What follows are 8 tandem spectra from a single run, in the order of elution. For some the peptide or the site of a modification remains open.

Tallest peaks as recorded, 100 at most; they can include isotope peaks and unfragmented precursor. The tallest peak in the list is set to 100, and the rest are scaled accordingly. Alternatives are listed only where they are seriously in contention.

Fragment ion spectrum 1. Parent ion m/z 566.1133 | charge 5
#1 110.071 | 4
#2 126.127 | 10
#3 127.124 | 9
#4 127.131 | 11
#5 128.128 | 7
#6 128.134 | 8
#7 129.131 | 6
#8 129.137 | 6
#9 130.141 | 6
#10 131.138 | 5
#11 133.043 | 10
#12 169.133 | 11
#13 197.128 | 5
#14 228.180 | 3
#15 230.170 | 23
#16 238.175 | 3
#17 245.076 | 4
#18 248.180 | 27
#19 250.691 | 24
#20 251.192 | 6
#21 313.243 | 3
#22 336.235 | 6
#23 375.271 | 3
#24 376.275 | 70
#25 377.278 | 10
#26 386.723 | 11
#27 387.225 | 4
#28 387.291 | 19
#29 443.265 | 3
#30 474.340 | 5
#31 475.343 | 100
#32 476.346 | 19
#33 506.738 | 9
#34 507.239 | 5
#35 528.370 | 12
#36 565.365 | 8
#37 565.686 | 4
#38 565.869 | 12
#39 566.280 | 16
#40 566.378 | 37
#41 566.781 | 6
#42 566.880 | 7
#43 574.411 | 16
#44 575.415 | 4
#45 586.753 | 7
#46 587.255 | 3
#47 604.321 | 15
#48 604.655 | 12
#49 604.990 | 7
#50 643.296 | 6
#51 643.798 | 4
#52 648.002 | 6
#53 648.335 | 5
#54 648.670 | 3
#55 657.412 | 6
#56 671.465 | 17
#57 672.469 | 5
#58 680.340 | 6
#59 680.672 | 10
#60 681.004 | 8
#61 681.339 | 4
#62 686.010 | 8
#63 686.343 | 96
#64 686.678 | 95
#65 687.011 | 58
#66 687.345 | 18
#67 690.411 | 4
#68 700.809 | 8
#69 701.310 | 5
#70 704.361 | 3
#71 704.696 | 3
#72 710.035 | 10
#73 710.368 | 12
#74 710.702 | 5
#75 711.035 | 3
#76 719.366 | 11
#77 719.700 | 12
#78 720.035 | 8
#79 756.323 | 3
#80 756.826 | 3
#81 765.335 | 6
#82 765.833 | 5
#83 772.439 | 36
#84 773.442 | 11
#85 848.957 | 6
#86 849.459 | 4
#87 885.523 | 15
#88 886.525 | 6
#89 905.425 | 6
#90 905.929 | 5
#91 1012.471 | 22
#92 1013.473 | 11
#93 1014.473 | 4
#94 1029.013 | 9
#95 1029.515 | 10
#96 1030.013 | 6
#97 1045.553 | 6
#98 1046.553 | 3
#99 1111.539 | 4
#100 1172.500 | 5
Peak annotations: 475.343 (y2), 686.343 (b13(3+)), 686.678 (b13(3+) iso1), 376.275 (y1), 687.011 (b13(3+) iso2), 230.170 (cleaved tag), 476.346 (y2 iso1), 687.345 (b13(3+) iso3), 671.465 (y4), 574.411 (y3), 604.321 (b11(3+)), 604.655 (b11(3+) iso1), 719.700 (b14(3+) iso1), 169.133 (internal VP-28), 719.366 (b14(3+)), 127.131 (reporter ion), 1029.515 (b13(2+) iso1), 133.043 (imm. C(cam)), 377.278 (y1 iso1), 126.127 (reporter ion), 1029.013 (b13(2+)), 127.124 (reporter ion), 720.035 (b14(3+) iso2), 128.134 (reporter ion), 604.990 (b11(3+) iso2), 128.128 (reporter ion), 129.131 (reporter ion), 1030.013 (b13(2+) iso2), 129.137 (reporter ion), 848.957 (b10(2+)), 648.002 (b12(3+)), 336.235 (y4(2+)), 130.141 (reporter ion), 131.138 (reporter ion), 672.469 (y4 iso1), 648.335 (b12(3+) iso1), 197.128 (internal VP), 575.415 (y3 iso1), 849.459 (b10(2+) iso1), 110.071 (imm. H), 238.175 (y2(2+)), 648.670 (b12(3+) iso2)
First choice: (+229.16)-K(+229.16)LED(+57.02)LC(+57.02)PSTHNMDVPVVK(+229.16) 40%; (+229.16)-K(+229.16)LE(+57.02)DLC(+57.02)PSTHNMDVPVVK(+229.16) 30%
The fragments leave the site open.

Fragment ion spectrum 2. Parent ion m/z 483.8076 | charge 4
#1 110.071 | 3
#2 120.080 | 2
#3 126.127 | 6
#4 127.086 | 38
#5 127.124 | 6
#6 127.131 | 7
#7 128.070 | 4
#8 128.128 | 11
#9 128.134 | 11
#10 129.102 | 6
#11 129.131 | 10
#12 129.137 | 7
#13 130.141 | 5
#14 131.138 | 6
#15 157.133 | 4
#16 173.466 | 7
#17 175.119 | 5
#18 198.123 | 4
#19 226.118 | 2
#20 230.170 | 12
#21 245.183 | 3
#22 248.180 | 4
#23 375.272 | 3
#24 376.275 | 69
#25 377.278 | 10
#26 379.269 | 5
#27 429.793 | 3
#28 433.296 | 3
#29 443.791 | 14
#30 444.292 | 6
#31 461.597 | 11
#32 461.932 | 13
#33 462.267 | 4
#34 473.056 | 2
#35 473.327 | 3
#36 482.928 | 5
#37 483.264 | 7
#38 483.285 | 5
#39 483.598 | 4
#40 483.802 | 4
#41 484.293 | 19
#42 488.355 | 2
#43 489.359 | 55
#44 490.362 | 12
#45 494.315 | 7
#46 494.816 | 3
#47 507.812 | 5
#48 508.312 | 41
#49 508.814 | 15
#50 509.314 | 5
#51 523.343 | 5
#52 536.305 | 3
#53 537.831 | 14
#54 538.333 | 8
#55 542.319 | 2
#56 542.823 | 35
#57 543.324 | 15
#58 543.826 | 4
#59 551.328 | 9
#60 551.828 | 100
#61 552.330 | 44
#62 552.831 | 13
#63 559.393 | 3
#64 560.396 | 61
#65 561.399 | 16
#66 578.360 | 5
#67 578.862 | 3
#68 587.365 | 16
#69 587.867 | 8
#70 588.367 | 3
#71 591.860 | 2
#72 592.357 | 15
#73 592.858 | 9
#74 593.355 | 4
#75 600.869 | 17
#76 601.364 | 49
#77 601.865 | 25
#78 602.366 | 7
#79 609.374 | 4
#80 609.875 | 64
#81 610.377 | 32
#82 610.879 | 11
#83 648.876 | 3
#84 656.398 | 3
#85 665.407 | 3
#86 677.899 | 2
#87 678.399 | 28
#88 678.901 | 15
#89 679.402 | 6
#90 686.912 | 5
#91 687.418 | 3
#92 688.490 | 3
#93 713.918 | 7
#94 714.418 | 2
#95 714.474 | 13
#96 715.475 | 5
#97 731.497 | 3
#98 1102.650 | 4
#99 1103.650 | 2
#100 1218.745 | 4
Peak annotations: 376.275 (y1), 508.312 (b5(2+)), 592.357 (b7-17(2+) iso1), 508.814 (b5(2+) iso1), 443.791 (b4(2+)), 230.170 (cleaved tag), 128.128 (reporter ion), 128.134 (reporter ion), 129.131 (reporter ion), 377.278 (y1 iso1), 592.858 (b7-17(2+) iso2), 129.137 (reporter ion), 127.131 (reporter ion), 444.292 (b4(2+) iso1), 131.138 (reporter ion), 126.127 (reporter ion), 127.124 (reporter ion), 130.141 (reporter ion), 379.269 (b3(2+)), 509.314 (b5(2+) iso2), 593.355 (b7-17(2+) iso3), 591.860 (b7-17(2+))
First choice: (+229.16)-K(+229.16)LGEELAAAAAAK(+229.16) via the M+2 peak 90%
Calculated monoisotopic mass: 1929.1867 Da | Bonds covered: 4 of 12 | Species: Chaetomium thermophilum | Order not fixed by the main ion series: K1-G3, L6-A12

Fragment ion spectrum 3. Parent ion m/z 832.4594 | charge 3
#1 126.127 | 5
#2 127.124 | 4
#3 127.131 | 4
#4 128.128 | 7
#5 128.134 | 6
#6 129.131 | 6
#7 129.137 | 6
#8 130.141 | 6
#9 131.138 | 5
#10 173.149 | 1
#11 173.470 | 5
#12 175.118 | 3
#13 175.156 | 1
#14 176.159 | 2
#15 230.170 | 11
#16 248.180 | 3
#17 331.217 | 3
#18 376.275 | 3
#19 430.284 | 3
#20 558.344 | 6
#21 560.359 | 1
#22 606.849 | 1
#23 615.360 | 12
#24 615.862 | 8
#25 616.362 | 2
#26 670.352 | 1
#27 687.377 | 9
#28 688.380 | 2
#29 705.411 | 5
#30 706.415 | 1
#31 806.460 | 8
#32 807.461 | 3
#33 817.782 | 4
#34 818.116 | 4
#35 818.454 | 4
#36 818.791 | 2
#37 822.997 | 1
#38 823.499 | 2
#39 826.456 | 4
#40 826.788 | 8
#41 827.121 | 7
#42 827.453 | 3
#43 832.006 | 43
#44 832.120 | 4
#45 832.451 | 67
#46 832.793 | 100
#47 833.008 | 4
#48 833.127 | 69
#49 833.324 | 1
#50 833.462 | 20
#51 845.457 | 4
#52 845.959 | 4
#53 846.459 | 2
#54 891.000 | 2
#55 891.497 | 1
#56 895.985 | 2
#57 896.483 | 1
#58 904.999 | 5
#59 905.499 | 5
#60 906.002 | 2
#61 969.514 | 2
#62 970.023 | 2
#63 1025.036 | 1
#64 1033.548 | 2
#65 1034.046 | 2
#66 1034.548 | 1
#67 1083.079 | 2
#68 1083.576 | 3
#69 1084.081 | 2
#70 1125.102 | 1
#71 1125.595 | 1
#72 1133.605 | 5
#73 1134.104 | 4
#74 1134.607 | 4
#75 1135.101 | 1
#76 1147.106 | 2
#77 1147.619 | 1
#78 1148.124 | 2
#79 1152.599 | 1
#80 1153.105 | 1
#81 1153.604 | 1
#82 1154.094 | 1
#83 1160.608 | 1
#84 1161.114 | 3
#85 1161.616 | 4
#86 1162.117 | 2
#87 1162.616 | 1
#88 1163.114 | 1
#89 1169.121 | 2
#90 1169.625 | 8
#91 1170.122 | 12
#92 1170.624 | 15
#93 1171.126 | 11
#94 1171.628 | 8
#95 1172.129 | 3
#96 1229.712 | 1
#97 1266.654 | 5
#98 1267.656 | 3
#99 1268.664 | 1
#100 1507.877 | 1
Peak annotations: no assignments
First choice: no reliable match

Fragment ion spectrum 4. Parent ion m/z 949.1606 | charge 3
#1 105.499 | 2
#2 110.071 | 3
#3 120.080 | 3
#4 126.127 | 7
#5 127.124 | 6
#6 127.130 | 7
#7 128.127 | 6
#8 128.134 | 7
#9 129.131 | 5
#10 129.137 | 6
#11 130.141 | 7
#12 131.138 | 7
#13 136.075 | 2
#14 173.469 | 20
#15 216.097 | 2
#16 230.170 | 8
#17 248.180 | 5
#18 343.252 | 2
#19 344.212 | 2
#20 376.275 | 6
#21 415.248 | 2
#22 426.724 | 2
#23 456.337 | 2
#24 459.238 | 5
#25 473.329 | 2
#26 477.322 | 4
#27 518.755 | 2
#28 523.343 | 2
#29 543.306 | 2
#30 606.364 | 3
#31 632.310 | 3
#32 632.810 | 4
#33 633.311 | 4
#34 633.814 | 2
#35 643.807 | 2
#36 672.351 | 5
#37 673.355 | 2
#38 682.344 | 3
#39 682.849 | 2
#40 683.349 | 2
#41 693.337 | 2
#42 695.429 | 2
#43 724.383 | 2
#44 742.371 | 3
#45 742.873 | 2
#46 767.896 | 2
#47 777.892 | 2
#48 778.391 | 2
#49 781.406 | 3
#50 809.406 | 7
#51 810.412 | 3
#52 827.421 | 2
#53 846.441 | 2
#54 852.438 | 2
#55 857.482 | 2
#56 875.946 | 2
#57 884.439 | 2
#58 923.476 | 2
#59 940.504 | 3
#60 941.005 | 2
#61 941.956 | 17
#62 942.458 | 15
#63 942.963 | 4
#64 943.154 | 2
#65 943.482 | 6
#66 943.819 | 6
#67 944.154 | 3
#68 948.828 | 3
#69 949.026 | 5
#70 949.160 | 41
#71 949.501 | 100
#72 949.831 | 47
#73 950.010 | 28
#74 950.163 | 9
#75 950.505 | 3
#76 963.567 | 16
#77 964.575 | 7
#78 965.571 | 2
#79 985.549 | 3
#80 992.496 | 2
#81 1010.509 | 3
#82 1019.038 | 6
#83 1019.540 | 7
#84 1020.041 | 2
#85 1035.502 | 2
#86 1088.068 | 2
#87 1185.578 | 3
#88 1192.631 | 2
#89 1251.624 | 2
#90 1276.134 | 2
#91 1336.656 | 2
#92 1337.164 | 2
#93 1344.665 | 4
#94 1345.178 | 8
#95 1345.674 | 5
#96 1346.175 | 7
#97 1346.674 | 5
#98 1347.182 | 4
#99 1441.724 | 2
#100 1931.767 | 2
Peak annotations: no assignments
First choice: unidentified

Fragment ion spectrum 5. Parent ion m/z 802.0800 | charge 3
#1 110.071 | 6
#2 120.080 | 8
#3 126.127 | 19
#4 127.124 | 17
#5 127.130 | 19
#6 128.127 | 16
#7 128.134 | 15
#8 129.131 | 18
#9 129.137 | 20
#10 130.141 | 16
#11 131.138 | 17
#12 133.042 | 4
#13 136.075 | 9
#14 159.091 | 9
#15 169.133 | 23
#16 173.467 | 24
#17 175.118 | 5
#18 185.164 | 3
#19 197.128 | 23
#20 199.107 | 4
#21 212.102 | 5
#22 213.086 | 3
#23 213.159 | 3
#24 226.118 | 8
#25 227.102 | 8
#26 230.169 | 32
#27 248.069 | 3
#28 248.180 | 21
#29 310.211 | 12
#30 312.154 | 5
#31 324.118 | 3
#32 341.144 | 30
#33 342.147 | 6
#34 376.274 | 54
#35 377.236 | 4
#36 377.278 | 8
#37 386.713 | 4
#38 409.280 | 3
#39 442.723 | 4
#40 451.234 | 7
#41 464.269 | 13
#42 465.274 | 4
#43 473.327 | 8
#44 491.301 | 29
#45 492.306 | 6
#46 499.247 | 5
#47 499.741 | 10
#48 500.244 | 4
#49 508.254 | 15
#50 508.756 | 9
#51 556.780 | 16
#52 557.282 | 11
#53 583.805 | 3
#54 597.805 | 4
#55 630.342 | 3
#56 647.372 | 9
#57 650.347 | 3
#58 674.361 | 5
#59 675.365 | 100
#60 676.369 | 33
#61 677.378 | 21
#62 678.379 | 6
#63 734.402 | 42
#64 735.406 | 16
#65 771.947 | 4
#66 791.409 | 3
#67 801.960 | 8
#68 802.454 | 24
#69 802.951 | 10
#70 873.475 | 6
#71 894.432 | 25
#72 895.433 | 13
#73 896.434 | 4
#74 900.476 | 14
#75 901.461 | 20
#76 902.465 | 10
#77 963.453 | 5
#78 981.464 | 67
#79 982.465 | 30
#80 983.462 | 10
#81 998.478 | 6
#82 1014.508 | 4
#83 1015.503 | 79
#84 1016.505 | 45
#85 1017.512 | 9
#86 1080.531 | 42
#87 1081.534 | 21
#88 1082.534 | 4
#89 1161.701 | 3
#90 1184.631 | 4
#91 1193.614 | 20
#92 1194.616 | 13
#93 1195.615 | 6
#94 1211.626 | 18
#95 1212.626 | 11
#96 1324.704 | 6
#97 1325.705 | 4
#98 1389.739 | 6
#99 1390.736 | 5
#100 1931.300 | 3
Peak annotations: 675.365 (b4), 1015.503 (b7), 981.464 (y6), 376.274 (y1), 1016.505 (b7 iso1), 1080.531 (y7), 734.402 (y4), 676.369 (b4 iso1), 230.169 (cleaved tag), 982.465 (y6 iso1), 341.144 (internal NPQ(+0.98)), 491.301 (y2), 894.432 (y5), 169.133 (internal PV-28), 197.128 (internal PV), 1081.534 (y7 iso1), 677.378 (b4 iso2), 901.461 (b6), 129.137 (reporter ion), 1193.614 (y8), 126.127 (reporter ion), 127.130 (reporter ion), 1211.626 (b9), 129.131 (reporter ion), 127.124 (reporter ion), 131.138 (reporter ion), 130.141 (reporter ion), 735.406 (y4 iso1), 128.127 (reporter ion), 128.134 (reporter ion), 895.433 (y5 iso1), 464.269 (b2), 1194.616 (y8 iso1), 310.211 (internal PVI), 1212.626 (b9 iso1), 983.462 (y6 iso2), 902.465 (b6 iso1), 647.372 (a4), 1017.512 (b7 iso2), 159.091 (imm. W), 227.102 (internal PQ(+0.98)), 120.080 (imm. F), 377.278 (y1 iso1), 1389.739 (y10), 1324.704 (b10), 342.147 (internal NPQ(+0.98) iso1), 998.478 (b7-17), 1195.615 (y8 iso2), 678.379 (b4 iso3), 492.306 (y2 iso1), 1390.736 (y10 iso1), 212.102 (internal PN), 963.453 (y6-18), 377.236 (b1), 1014.508 (y16(2+)), 1082.534 (y7 iso2), 133.042 (imm. C(cam)), 1325.705 (b10 iso1), 896.434 (y5 iso2), 199.107 (internal PQ(+0.98)-28), 465.274 (b2 iso1), 213.159 (internal VI), 248.069 (internal SC(+57.02)), 409.280 (internal PVIV), 185.164 (internal VI-28), 650.347 (internal PQ(+0.98)NPVI)
First choice: (+229.16)-FSPNPQ(+0.98)NPVIVSC(+57.02)GWDK(+229.16) 70%; (+229.16)-FSPNPQN(+0.98)PVIVSC(+57.02)GWDK(+229.16) 25%
The fragments leave the site open.
Species: Chaetomium thermophilum

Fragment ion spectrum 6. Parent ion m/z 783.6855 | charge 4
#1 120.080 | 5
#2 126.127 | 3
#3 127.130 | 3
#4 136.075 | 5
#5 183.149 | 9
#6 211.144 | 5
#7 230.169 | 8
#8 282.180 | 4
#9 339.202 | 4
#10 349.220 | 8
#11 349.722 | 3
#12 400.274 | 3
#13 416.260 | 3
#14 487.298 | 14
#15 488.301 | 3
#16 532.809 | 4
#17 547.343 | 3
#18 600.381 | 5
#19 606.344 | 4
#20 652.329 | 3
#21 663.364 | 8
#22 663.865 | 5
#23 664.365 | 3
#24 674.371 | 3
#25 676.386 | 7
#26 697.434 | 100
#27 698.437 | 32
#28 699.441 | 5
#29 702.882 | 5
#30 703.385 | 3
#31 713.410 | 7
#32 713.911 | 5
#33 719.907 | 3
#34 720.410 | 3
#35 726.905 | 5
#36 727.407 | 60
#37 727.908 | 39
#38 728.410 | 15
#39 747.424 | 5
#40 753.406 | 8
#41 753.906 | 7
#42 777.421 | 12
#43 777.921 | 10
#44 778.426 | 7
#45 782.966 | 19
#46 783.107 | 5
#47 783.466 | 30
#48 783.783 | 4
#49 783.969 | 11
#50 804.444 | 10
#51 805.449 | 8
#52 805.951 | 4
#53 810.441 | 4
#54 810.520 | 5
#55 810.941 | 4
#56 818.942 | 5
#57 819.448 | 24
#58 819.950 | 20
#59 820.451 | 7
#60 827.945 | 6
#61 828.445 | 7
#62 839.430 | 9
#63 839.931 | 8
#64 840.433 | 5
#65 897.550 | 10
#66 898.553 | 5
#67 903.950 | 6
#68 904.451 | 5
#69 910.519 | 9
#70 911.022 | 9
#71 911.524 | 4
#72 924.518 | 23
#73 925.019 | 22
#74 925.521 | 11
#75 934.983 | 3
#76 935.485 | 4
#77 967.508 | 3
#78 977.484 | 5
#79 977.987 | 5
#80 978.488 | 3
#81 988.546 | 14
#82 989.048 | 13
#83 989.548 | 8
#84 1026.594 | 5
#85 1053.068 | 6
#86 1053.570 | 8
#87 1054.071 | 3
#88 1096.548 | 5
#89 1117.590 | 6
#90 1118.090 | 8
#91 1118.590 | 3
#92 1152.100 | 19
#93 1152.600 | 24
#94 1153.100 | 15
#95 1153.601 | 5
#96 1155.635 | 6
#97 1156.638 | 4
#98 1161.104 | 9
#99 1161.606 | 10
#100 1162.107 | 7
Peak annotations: 697.434 (y7), 727.407 (b9(2+)), 727.908 (b9(2+) iso1), 698.437 (y7 iso1), 819.448 (b11(2+)), 1152.600 (b17-18(2+) iso1), 924.518 (b13(2+)), 925.019 (b13(2+) iso1), 819.950 (b11(2+) iso1), 1152.100 (b17-18(2+)), 1153.100 (b17-18(2+) iso2), 728.410 (b9(2+) iso2), 988.546 (b14(2+)), 487.298 (y5), 989.048 (b14(2+) iso1), 925.521 (b13(2+) iso2), 1161.606 (b17(2+) iso1), 897.550 (y9), 804.444 (b6), 183.149 (internal PI-28), 1161.104 (b17(2+)), 805.449 (b6 iso1), 349.220 (y7(2+)), 230.169 (cleaved tag), 1118.090 (b16(2+) iso1), 1053.570 (b15(2+) iso1), 989.548 (b14(2+) iso2), 1162.107 (b17(2+) iso2), 820.451 (b11(2+) iso2), 676.386 (b4), 1053.068 (b15(2+)), 1117.590 (b16(2+)), 1155.635 (y11), 1026.594 (y10), 898.553 (y9 iso1), 1096.548 (b8), 600.381 (y6), 699.441 (y7 iso2), 120.080 (imm. F), 1153.601 (b17-18(2+) iso3), 747.424 (b5), 211.144 (internal PI), 810.520 (y8), 136.075 (imm. Y), 810.941 (b11-18(2+) iso1), 339.202 (internal PIQ), 810.441 (b11-18(2+)), 282.180 (internal PIA), 1156.638 (y11 iso1), 416.260 (y4), 349.722 (y7(2+) iso1), 1054.071 (b15(2+) iso2), 547.343 (b3), 126.127 (reporter ion), 1118.590 (b16(2+) iso2), 127.130 (reporter ion), 400.274 (b2), 652.329 (internal PSPIQE), 488.301 (y5 iso1), 967.508 (b7)
First choice: (+229.16)-GIFEAGYEK(+229.16)PSPIQEESIPIALAGR via the M+1 peak 99%
Calculated monoisotopic mass: 3129.7116 Da | Bonds covered: 18 of 24 | Species: Chaetomium thermophilum | Order not fixed by the main ion series: G1-I2, P10-S11, P12-I13, L22-R25

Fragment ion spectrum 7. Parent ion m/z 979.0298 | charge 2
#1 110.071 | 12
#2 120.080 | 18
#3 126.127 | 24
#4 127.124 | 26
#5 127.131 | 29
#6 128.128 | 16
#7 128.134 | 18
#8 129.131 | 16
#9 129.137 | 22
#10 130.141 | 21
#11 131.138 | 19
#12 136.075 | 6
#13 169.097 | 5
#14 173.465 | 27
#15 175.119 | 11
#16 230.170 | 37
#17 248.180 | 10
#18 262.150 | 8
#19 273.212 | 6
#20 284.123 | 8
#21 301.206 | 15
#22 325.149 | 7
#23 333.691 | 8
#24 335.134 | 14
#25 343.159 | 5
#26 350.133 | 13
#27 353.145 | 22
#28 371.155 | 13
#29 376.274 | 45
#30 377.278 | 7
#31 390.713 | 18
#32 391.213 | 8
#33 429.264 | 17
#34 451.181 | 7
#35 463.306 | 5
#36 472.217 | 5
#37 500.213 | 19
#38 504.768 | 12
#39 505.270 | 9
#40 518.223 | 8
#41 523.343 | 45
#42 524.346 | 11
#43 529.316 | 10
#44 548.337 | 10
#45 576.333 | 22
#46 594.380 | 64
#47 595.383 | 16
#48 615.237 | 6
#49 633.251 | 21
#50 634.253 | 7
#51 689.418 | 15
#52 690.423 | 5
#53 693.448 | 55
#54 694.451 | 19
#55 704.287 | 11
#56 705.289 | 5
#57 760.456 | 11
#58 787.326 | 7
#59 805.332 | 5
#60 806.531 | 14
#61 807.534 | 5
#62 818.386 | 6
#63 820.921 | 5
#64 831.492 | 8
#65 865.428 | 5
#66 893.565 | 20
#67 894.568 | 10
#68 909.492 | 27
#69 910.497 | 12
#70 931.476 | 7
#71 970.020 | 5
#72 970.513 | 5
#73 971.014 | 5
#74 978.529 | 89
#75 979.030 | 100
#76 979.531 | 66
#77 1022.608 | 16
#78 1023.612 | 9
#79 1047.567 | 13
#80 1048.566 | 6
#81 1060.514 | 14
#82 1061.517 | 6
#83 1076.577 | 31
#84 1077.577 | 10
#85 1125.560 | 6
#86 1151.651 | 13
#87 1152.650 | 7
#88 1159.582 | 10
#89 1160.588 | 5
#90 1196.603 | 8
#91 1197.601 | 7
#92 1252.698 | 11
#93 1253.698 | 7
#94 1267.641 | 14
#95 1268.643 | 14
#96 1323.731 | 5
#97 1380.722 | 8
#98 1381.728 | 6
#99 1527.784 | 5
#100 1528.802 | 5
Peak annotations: 979.030 (precursor(2+) iso1), 978.529 (precursor(2+)), 979.531 (precursor(2+) iso2), 230.170 (cleaved tag), 127.131 (reporter ion), 909.492 (y8), 127.124 (reporter ion), 126.127 (reporter ion), 576.333 (b3), 129.137 (reporter ion), 130.141 (reporter ion), 131.138 (reporter ion), 128.134 (reporter ion), 120.080 (imm. F), 429.264 (b2), 128.128 (reporter ion), 129.131 (reporter ion), 301.206 (b1), 689.418 (b4), 1267.641 (y12), 1268.643 (y12 iso1), 1047.567 (b8), 910.497 (y8 iso1), 760.456 (b5), 175.119 (y1), 548.337 (a3), 1196.603 (y11), 1380.722 (y13), 831.492 (b6), 1197.601 (y11 iso1), 1381.728 (y13 iso1), 1048.566 (b8 iso1), 273.212 (a1), 1125.560 (y10), 690.423 (b4 iso1), 1527.784 (y14)
First choice: (+229.16)-AQFIAATDAQAFIGFR via the M+1 peak 99%
Calculated monoisotopic mass: 1955.0468 Da | Bonds covered: 8 of 15 | Species: Chaetomium thermophilum | Order not fixed by the main ion series: T7-D8, A9-F15

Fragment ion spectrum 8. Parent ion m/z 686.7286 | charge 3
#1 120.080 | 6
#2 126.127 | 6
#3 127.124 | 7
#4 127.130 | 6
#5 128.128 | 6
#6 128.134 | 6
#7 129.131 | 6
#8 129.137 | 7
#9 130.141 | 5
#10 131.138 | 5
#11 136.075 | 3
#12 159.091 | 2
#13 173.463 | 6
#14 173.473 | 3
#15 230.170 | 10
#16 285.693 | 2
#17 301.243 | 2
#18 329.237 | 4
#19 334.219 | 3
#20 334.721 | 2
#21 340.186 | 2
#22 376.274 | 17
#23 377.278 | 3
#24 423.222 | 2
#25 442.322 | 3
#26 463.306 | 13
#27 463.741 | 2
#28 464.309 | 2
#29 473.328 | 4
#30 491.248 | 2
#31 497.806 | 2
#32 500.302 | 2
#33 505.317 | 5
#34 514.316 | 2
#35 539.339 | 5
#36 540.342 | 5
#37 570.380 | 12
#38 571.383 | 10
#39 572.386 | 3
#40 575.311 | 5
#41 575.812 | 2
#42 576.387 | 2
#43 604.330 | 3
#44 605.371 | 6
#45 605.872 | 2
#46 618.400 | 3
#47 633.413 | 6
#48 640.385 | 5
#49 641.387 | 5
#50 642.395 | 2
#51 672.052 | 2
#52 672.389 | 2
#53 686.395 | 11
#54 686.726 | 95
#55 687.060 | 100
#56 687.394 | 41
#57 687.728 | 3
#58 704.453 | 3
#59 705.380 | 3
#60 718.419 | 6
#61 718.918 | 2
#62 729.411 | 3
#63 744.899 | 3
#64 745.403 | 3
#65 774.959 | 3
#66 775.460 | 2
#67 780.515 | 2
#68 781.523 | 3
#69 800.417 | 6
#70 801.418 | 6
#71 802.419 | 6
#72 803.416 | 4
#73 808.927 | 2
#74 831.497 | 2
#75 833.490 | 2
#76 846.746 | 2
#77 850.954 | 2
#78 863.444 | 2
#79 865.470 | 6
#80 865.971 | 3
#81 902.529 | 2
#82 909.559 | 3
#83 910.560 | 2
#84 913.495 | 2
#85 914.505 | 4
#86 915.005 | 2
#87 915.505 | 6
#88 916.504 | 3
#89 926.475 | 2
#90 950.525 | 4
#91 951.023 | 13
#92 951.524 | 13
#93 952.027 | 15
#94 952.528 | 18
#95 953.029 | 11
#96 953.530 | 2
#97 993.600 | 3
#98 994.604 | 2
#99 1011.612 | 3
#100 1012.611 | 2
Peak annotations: no assignments
First choice: unidentified

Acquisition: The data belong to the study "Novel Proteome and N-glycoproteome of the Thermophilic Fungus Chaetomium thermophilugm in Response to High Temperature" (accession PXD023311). The analysed material came from Thermochaetoides thermophila. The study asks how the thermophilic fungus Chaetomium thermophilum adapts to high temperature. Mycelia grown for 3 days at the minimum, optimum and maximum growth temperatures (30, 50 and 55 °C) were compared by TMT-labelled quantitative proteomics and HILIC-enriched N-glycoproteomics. The proteins were cleaved with trypsin. Fragmentation by HCD; spectra measured on Q Exactive Plus.